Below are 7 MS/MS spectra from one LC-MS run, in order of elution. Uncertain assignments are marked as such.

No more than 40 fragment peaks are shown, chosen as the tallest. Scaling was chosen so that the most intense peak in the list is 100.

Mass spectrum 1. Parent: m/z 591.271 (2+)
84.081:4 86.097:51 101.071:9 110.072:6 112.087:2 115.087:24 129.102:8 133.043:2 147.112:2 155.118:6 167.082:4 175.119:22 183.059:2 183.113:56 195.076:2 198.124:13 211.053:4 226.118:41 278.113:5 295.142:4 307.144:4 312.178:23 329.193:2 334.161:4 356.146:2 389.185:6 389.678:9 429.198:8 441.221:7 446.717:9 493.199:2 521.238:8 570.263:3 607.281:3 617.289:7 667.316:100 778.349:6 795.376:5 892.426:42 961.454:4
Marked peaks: none
Call: no peptide assigned
Measured neutral mass: 1180.527 Da

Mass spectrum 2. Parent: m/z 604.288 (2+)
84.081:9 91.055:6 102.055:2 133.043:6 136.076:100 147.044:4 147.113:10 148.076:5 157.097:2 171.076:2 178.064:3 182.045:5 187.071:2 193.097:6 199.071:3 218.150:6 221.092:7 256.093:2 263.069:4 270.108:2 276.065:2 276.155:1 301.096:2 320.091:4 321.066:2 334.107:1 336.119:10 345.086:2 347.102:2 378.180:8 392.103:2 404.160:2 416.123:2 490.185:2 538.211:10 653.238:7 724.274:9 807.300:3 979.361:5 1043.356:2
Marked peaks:
84.081 imm(K-NH3)
102.055 imm(E)
147.113 y1
157.097 b2
276.155 y2
Call: VGEDTETTVEK [90%]
Mods: none
Chemical formula: C49H82N12O23
Calculated mass: 1206.5616 Da
From protein: Podoplanin (PDPN, Q95152)
Measured neutral mass: 1206.561 Da
Order taken from the database: V1-G2, E3-V9

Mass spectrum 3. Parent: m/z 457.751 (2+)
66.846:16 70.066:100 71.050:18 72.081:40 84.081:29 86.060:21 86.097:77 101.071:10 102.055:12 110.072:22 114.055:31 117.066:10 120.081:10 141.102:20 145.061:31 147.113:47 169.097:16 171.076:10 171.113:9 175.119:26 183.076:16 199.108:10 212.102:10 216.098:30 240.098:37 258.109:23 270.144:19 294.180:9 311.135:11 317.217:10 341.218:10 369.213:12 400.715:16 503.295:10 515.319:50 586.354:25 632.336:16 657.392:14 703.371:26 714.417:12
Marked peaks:
70.066 imm(P)
72.081 imm(V)
84.081 imm(K-NH3)
86.060 a1
114.055 b1
117.066 int SG-CO
141.102 int AP-CO
145.061 int SG
147.113 y1
169.097 int AP
171.113 int AV
183.076 b2-H2O
199.108 int PT
216.098 int SGA
240.098 b3-H2O
258.109 b3
270.144 int APT
311.135 b4-H2O
317.217 y3
369.213 int PTAV
515.319 y5
586.354 y6
657.392 y7
714.417 y8
Call: [Acetyl]-ASGAAPTAVK [99%]
Mods: acetylation on the N-terminus
Chemical formula: C39H67N11O14
Calculated mass: 913.4869 Da
From protein: S-methyl-5'-thioadenosine phosphorylase (MTAP, A0A8P0N4U2)
Measured neutral mass: 913.487 Da
Order taken from the database: P6-T7, A8-V9

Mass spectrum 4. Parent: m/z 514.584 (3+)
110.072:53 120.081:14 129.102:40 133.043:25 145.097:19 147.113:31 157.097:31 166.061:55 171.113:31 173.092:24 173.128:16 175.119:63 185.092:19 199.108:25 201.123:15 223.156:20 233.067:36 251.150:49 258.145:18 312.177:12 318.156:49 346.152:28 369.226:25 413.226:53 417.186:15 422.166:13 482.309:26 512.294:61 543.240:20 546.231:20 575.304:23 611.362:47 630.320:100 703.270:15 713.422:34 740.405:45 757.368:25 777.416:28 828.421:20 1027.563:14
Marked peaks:
110.072 imm(H)
133.043 imm(C(cam))
157.097 a2
175.119 y1
185.092 b2
258.145 a3
312.177 y2
413.226 y3
512.294 y4
543.240 b5
611.362 y5
703.270 b6
740.405 y6
Call: SPTEQC[Carbamidomethyl]VEVVTHR [99%]
Mods: carbamidomethylation on C6
Chemical formula: C63H104N20O23S
Calculated mass: 1540.7304 Da
Measured neutral mass: 1540.730 Da
Order taken from the database: S1-P2, T3-Q5

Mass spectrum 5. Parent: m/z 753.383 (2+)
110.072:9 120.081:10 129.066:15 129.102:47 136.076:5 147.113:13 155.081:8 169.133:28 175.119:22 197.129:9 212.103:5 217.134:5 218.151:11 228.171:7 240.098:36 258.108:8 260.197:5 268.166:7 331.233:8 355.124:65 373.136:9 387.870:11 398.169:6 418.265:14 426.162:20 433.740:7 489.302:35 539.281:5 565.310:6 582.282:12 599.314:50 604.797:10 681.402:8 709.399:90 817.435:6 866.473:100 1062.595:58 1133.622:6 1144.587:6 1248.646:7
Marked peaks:
155.081 int PG
169.133 int PV-CO
175.119 y1
197.129 int PV
240.098 b2-H2O
258.108 b2
268.166 int APV
355.124 b3-H2O
373.136 b3
426.162 b4-H2O
433.740 y8++
582.282 y5-NH3
599.314 y5
866.473 y8
1062.595 y10
1133.622 y11
1248.646 y12
Call: EQDAPVPGLPPTER [90%]
Mods: none
Chemical formula: C65H104N18O23
Calculated mass: 1504.7522 Da
Measured neutral mass: 1504.751 Da
Order taken from the database: E1-Q2, P5-V6, P7-L9, P10-E13

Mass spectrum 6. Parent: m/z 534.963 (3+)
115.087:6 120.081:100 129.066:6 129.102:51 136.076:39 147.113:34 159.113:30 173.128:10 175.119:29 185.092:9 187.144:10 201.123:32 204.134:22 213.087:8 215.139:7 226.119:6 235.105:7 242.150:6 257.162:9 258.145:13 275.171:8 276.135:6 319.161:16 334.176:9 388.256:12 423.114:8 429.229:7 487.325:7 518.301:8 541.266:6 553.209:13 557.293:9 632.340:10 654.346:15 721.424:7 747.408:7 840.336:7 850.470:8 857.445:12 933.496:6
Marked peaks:
129.102 y1-H2O
136.076 imm(Y)
147.113 y1
257.162 y2-H2O
258.145 y2-NH3
275.171 y2
319.161 b6-NH3++
334.176 int AYV
388.256 y3
487.325 y4
557.293 b5
654.346 b6
721.424 y6
850.470 y7
Call: LKDAEPVEAYVLQK [99%]
Mods: none
Chemical formula: C73H119N17O23
Calculated mass: 1601.8665 Da
Measured neutral mass: 1601.867 Da
Order taken from the database: L1-E5, A9-Y10

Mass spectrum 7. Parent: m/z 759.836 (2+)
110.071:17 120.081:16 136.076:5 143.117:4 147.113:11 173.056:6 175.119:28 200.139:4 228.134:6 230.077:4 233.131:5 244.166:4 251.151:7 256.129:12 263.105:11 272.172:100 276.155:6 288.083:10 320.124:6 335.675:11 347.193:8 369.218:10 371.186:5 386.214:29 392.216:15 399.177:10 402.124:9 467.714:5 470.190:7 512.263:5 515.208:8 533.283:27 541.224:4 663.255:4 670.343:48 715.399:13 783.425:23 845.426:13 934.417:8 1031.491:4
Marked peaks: none
Call: unassigned
Measured neutral mass: 1517.657 Da

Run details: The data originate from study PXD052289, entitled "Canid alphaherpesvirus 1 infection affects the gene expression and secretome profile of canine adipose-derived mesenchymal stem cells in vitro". Organism(s): Canis lupus familiaris. Experimental condition: material: secretome (conditioned medium) of adipose-derived mesenchymal stem cells; medium: DMEM low glucose. The enzyme used for digestion was trypsin. Spectra were acquired on Q Exactive Plus.